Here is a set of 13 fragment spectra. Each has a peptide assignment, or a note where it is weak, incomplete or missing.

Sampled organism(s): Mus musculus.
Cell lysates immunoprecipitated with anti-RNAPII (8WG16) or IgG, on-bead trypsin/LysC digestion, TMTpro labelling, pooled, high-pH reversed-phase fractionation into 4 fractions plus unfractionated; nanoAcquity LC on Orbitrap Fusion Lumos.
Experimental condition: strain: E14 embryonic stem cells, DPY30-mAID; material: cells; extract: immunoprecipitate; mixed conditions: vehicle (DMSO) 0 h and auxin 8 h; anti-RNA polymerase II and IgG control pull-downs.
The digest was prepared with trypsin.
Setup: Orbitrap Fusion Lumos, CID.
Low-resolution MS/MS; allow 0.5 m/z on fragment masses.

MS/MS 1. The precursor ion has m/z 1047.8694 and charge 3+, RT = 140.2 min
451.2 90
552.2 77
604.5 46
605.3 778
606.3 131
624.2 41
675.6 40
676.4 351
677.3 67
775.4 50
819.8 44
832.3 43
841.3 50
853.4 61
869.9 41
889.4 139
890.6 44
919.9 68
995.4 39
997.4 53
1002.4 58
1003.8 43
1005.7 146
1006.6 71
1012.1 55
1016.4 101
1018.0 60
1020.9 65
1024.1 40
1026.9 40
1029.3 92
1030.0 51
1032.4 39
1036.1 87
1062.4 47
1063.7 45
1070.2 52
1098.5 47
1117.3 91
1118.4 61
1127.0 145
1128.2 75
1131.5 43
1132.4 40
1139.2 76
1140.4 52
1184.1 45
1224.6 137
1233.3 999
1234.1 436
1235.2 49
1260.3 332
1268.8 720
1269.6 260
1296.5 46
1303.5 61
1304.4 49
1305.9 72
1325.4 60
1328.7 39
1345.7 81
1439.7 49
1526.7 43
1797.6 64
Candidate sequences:
1) (tmtpro)-EEM(ox)SQ(deam)LTGQNSGDVNVEINVAPGK(tmtpro)	uncertain
2) (tmtpro)-EEM(ox)SQLTGQ(deam)NSGDVNVEINVAPGK(tmtpro)	outside chance
3) (tmtpro)-EEM(ox)SQLTGQN(deam)SGDVNVEINVAPGK(tmtpro)	outside chance
These differ only in where the modification sits.
Fragment ions (first sequence): 451.2 (y1), 605.3 (y3), 606.3 (y3 iso1), 676.4 (y4), 677.3 (y4 iso1), 775.4 (y5), 889.4 (y6), 890.6 (y6 iso1), 1002.4 (y7), 1005.7 (b16^2), 1127.0 (b18^2), 1131.5 (y8), 1184.1 (b19^2), 1224.6 (b20-H2O^2), 1233.3 (b20^2), 1260.3 (b21-H2O^2), 1268.8 (b21^2), 1325.4 (b9), 1345.7 (y23-H2O^2 or b23^2), 1439.7 (b10), 1526.7 (b11), 1797.6 (b14)

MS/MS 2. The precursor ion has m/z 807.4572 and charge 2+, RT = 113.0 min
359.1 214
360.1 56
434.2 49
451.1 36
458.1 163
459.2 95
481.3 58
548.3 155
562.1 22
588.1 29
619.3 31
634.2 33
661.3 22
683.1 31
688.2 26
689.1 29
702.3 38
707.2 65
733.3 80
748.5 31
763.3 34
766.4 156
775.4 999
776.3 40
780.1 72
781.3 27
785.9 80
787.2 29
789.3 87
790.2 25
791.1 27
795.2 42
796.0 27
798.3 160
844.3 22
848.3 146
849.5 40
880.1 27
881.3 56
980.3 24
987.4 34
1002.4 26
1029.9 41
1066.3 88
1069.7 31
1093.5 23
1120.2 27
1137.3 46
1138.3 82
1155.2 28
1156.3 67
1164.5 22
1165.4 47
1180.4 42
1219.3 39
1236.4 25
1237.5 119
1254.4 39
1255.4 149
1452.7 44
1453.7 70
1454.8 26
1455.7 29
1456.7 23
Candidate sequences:
1) (tmtpro)-Q(deam)SLVDM(ox)APK(tmtpro)	secure
Residues the ladder does not order: Q1-S2
Fragment ions: 451.1 (y1), 548.3 (y2), 619.3 (y3), 634.2 (b3), 733.3 (b4), 766.4 (y4), 798.3 (parent-H2O^2), 848.3 (b5), 881.3 (y5), 1066.3 (b7), 1093.5 (y7)

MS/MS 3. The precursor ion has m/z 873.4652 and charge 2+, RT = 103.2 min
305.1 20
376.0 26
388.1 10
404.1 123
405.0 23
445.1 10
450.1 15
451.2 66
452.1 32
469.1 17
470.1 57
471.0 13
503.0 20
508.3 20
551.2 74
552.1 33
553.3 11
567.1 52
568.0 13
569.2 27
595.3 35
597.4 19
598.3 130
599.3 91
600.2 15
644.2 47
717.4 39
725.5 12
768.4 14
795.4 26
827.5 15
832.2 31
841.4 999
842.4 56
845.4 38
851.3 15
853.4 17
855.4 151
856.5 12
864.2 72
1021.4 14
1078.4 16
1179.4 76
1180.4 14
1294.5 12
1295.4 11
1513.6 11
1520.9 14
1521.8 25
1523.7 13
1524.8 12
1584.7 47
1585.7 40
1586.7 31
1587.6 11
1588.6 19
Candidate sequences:
1) (tmtpro)-M(ox)DTGPQ(deam)SLSGK(tmtpro)	probable
Residues the ladder does not order: T3-Q6, S7-L8
Fragment ions: 451.2 (y1), 452.1 (b1), 508.3 (y2), 567.1 (b2), 568.0 (b2 iso1), 595.3 (y3), 795.4 (y5), 1179.4 (y9), 1180.4 (y9 iso1)

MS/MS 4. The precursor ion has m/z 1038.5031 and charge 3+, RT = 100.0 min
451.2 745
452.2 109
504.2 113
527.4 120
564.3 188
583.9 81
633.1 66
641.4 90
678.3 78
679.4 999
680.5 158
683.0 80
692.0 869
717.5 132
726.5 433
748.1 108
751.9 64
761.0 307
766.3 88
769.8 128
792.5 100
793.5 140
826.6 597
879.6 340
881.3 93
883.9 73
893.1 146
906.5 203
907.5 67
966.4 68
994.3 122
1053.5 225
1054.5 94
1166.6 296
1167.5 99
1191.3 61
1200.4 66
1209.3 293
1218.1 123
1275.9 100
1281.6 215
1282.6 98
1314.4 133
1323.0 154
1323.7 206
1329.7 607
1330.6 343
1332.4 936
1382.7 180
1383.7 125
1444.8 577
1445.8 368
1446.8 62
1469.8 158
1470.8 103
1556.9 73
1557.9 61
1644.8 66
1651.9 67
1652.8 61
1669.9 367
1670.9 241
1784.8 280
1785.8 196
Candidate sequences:
1) [+304.2071]-AQSSDLM[+15.9949]LDTSSLDPDC[+47.9847]SSIDIK[+304.2071]	outside chance
Fragment ions: 451.2 (y1), 452.2 (y1 iso1), 504.2 (b2), 527.4 (b7^2), 564.3 (y2), 583.9 (b8^2), 641.4 (b9^2), 678.3 (b4), 679.4 (y3), 680.5 (y3 iso1), 692.0 (b10^2), 726.5 (b11-H2O^2), 792.5 (y4), 793.5 (b5), 826.6 (b13-H2O^2), 879.6 (y5), 883.9 (b14-H2O^2), 893.1 (b14^2), 906.5 (b6), 907.5 (b6 iso1), 1053.5 (b7), 1054.5 (b7 iso1), 1166.6 (b8), 1167.5 (b8 iso1), 1209.3 (b20-H2O^2), 1218.1 (b20^2), 1275.9 (b21^2), 1281.6 (b9), 1282.6 (b9 iso1), 1323.0 (b22-H2O^2), 1329.7 (y9), 1330.6 (y9 iso1), 1332.4 (b22^2), 1382.7 (b10), 1383.7 (b10 iso1), 1444.8 (y10), 1445.8 (y10 iso1), 1469.8 (b11), 1470.8 (b11 iso1), 1556.9 (b12), 1644.8 (y12), 1651.9 (b13-H2O), 1669.9 (b13), 1670.9 (b13 iso1), 1784.8 (b14), 1785.8 (b14 iso1)

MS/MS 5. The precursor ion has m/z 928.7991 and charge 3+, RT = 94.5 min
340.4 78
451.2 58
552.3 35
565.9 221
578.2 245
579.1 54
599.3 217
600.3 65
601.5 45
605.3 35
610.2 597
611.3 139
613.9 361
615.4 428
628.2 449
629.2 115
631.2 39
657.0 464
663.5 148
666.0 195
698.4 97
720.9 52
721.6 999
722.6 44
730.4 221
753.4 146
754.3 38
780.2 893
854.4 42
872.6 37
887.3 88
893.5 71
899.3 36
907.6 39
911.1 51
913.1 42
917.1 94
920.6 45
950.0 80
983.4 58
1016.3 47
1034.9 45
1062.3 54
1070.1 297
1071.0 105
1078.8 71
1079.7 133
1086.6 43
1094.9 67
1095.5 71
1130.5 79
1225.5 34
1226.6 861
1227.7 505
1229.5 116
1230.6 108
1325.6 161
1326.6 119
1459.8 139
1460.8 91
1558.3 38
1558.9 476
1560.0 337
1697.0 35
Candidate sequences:
1) (tmtpro)-EEVPAADLSDQVP(ox)DTESETK(tmtpro)	outside chance
Fragment ions: 552.3 (y2), 613.9 (y8^2), 663.5 (y9^2 or y3-H2O), 721.6 (b11-H2O^2), 730.4 (b11^2), 780.2 (b12^2), 1062.3 (y17^2), 1095.5 (y7-H2O), 1226.6 (y8), 1227.7 (y8 iso1), 1325.6 (y9), 1326.6 (y9 iso1), 1459.8 (b11), 1460.8 (b11 iso1), 1558.9 (b12), 1560.0 (b12 iso1)

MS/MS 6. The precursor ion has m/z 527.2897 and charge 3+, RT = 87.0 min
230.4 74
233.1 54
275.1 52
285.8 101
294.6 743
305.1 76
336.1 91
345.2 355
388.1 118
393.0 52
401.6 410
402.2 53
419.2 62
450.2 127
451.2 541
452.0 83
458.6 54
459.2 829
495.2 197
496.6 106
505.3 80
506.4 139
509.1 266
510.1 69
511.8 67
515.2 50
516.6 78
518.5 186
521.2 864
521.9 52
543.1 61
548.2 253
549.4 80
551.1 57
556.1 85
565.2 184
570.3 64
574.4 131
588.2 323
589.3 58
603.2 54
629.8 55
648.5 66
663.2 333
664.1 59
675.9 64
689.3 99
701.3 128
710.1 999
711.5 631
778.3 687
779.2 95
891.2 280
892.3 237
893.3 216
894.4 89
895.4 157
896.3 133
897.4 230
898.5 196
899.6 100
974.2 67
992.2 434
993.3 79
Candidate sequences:
1) (tmtpro)-NQ(deam)DDLTHK(tmtpro)	probable
2) (tmtpro)-N(deam)QDDLTHK(tmtpro)	outside chance
These differ only in where the modification sits.
Residues the ladder does not order: none
Fragment ions (first sequence): 294.6 (y2^2), 345.2 (y3^2 or y6^3), 388.1 (y7^3), 401.6 (y4^2), 419.2 (b1), 450.2 (y5-H2O^2), 451.2 (y1), 452.0 (y1 iso1), 459.2 (y5^2), 496.6 (b6^2), 516.6 (y6^2), 521.2 (parent-H2O^3), 548.2 (b2), 549.4 (b2 iso1), 565.2 (b7^2), 570.3 (y2-H2O), 588.2 (y2), 589.3 (y2 iso1), 663.2 (b3), 664.1 (b3 iso1), 689.3 (y3), 778.3 (b4), 779.2 (b4 iso1), 891.2 (b5), 992.2 (b6), 993.3 (b6 iso1)

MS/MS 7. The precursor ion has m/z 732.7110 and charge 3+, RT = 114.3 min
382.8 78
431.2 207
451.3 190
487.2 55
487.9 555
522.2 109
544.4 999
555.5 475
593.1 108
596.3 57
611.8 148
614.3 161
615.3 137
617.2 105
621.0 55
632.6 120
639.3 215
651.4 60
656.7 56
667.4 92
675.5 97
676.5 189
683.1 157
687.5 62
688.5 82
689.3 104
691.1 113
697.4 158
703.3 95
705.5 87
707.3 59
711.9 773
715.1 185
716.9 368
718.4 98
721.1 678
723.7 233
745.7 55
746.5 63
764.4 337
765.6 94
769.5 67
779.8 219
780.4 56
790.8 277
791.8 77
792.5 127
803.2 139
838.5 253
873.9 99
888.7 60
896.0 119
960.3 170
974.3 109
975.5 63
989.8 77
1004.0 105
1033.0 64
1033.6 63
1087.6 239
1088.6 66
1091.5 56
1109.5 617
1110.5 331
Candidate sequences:
1) (tmtpro)-M(ox)GSPAPLLPGDLLGGGSDSI + a sodium ion in place of a proton (+21.982 Da) (site open)	uncertain
Fragment ions: 487.9 (b7^2), 544.4 (b8^2), 596.3 (b3), 705.5 (y8), 764.4 (b5), 765.6 (b5 iso1), 803.2 (b13^2), 888.7 (b16^2), 974.3 (b7), 975.5 (b7 iso1), 1033.0 (b19^2), 1087.6 (b8), 1088.6 (b8 iso1), 1091.5 (y12-H2O), 1109.5 (y12), 1110.5 (y12 iso1)

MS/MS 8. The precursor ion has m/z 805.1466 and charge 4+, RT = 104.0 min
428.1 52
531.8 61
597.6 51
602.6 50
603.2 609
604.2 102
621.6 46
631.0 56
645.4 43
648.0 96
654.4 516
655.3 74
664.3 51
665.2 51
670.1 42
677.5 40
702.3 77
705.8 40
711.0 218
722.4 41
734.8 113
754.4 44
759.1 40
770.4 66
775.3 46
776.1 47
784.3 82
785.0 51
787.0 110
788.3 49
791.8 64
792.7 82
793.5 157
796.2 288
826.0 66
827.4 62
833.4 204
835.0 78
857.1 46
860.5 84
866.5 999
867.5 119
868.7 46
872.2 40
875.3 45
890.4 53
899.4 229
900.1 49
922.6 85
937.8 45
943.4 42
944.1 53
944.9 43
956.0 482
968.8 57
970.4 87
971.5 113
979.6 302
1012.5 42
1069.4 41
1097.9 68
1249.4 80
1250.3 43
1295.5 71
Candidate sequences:
1) (tmtpro)-VFIEETGNLIETVDAPDSSATVPESDR with a sodium ion in place of a proton (+21.982 Da) (unlocalised)	probable
Fragment ions: 603.2 (y5), 604.2 (y5 iso1), 654.4 (b9^2), 702.3 (y6), 711.0 (b10^2), 734.8 (y14^2), 784.3 (y15^2), 793.5 (b4), 835.0 (y16^2), 866.5 (b13-H2O^2), 899.4 (y17^2), 922.6 (b5), 943.4 (y9-H2O), 956.0 (y18^2), 970.4 (b15-H2O^2), 979.6 (b15^2), 1012.5 (y19^2)

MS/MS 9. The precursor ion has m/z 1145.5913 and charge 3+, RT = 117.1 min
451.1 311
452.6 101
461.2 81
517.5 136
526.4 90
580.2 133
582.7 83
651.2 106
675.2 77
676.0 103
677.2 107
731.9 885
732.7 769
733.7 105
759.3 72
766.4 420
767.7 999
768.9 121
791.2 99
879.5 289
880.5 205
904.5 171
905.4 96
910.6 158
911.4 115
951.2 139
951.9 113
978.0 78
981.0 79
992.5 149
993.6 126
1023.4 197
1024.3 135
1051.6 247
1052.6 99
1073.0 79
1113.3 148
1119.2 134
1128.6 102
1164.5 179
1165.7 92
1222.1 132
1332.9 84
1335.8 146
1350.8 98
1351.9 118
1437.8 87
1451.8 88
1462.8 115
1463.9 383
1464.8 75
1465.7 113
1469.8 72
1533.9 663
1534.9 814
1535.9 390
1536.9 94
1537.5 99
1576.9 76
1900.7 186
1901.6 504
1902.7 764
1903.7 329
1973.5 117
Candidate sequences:
1) [+304.2071]-GVSENIM[+15.9949]LGQLAPAGTGC[+47.9847]FDLLLDAEK[+304.2071]	outside chance
Fragment ions: 451.1 (y1), 461.2 (b2), 526.4 (b7^2), 580.2 (y2), 651.2 (y3), 677.2 (b4), 731.9 (b11^2), 766.4 (y4), 767.7 (b12^2), 791.2 (b5), 879.5 (y5), 880.5 (y5 iso1), 904.5 (b6), 905.4 (b6 iso1), 951.9 (y15^2), 978.0 (y16-H2O^2), 992.5 (y6), 1051.6 (b7), 1052.6 (b7 iso1), 1164.5 (b8), 1222.1 (b21^2), 1350.8 (y9-NH3), 1462.8 (b11), 1533.9 (b12), 1537.5 (y26^2), 1901.6 (y15)

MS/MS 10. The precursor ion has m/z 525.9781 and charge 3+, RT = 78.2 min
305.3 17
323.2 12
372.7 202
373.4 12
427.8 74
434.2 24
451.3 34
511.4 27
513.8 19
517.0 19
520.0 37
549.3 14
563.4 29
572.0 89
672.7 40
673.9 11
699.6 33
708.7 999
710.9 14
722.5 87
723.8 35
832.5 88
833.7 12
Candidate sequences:
1) (tmtpro)-EGLIDTAVK(tmtpro) and a sodium ion in place of a proton (+21.982 Da), position not fixed by the fragments	uncertain
Fragment ions: 427.8 (b5^2), 434.2 (b1), 451.3 (y1), 520.0 (parent-H2O^3), 572.0 (y8^2), 722.5 (y4)

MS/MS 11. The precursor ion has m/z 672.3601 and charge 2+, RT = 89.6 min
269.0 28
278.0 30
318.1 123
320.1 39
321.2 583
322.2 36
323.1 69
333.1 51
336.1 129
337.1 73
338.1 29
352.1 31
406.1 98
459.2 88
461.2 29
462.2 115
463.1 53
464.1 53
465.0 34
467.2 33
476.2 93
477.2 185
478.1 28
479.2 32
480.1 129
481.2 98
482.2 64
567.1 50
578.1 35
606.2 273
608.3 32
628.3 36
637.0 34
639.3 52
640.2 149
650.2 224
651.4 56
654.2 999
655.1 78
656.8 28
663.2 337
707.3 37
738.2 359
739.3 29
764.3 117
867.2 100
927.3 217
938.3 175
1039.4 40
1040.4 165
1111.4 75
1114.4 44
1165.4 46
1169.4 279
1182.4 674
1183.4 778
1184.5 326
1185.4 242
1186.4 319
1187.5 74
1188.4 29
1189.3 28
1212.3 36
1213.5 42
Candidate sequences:
1) (tmtpro)-TAETGYIQ(deam)R	secure
Residues the ladder does not order: none
Fragment ions: 406.1 (b1), 459.2 (b2-H2O), 477.2 (b2), 478.1 (b2 iso1), 578.1 (a3), 606.2 (b3), 663.2 (parent-H2O^2), 707.3 (b4), 738.2 (y6), 739.3 (y6 iso1), 764.3 (b5), 867.2 (y7), 927.3 (b6), 938.3 (y8), 1040.4 (b7), 1169.4 (b8)

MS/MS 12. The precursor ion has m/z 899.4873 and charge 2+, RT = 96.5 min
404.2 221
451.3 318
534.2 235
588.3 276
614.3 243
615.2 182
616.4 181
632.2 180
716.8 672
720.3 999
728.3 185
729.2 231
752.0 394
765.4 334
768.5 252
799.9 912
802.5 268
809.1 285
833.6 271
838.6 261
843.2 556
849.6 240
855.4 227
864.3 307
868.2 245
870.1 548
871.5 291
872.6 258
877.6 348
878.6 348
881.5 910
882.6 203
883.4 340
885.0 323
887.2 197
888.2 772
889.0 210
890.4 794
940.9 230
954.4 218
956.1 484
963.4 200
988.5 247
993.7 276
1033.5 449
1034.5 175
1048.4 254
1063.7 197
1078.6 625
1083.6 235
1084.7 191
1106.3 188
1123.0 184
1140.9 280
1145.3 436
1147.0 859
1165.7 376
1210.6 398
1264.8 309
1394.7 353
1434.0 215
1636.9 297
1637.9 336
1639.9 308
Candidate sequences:
1) (tmtpro)-VFVDVVN(deam)GEYVPR	secure
Residues the ladder does not order: F2-D4, V5-N7, G8-E9, Y10-R13
Fragment ions: 404.2 (b1), 534.2 (y4), 720.3 (y6), 765.4 (b4), 890.4 (parent-H2O^2), 1033.5 (y9), 1034.5 (y9 iso1), 1078.6 (b7), 1264.8 (b9), 1394.7 (y12)

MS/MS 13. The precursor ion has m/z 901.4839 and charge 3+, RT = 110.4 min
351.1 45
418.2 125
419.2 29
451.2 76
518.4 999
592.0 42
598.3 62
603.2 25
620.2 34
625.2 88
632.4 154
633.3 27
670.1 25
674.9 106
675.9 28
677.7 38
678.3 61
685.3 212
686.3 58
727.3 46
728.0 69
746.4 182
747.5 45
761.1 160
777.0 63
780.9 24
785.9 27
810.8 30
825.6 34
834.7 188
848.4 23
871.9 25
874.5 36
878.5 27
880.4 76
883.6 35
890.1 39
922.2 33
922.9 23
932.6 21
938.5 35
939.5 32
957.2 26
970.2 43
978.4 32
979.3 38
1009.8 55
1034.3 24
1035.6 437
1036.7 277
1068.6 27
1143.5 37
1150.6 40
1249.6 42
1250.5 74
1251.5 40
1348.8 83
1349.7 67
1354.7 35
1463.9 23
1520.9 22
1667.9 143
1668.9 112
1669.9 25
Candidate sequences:
1) [+304.2071]-ITINPGC[+47.9847]VVVDGM[+15.9949]PPGVSFK[+304.2071]	uncertain
Fragment ions: 418.2 (b1), 419.2 (b1 iso1), 451.2 (y1), 518.4 (y7^2), 592.0 (y8^2), 598.3 (y2), 625.2 (b9^2), 632.4 (b3), 633.3 (b3 iso1), 674.9 (b10^2), 685.3 (y3), 686.3 (y3 iso1), 727.3 (y11^2), 746.4 (b4), 747.5 (b4 iso1), 761.1 (b12^2), 777.0 (y12^2), 834.7 (b13^2), 938.5 (y6), 1035.6 (y7), 1036.7 (y7 iso1), 1150.6 (b8), 1249.6 (b9), 1348.8 (b10), 1349.7 (b10 iso1), 1354.7 (y10), 1520.9 (b12), 1667.9 (b13), 1668.9 (b13 iso1)